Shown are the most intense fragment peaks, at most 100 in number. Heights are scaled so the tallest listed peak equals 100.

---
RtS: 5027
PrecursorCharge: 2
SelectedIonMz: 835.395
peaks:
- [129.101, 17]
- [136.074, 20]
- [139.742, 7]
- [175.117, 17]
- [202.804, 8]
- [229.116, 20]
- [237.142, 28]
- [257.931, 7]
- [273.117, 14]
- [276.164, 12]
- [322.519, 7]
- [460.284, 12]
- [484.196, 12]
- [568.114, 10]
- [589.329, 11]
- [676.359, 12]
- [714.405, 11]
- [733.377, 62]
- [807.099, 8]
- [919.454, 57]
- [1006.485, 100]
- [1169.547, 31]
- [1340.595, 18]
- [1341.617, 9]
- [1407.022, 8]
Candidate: LDTGNYSWGSEAITR
Posterior probability: 0.50
Close rivals: LDTGNYSWGSEALTR (0.50)
Neutral mass: 1668.775 Da
Peaks accounted for for the leading candidate:
m/z 136.074: immonium Y
m/z 175.117: y1
m/z 229.116: b2
m/z 273.117: int. TGN
m/z 276.164: y2
m/z 460.284: y4
m/z 484.196: b5-NH3
m/z 589.329: y5
m/z 676.359: y6
m/z 733.377: y7
m/z 919.454: y8
m/z 1006.485: y9
m/z 1169.547: y10

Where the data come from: Conditions of this sample: organism: Nicotiana benthamiana. Digest: trypsin. Spectra were acquired by HCD fragmentation; the instrument was Orbitrap Exploris 480.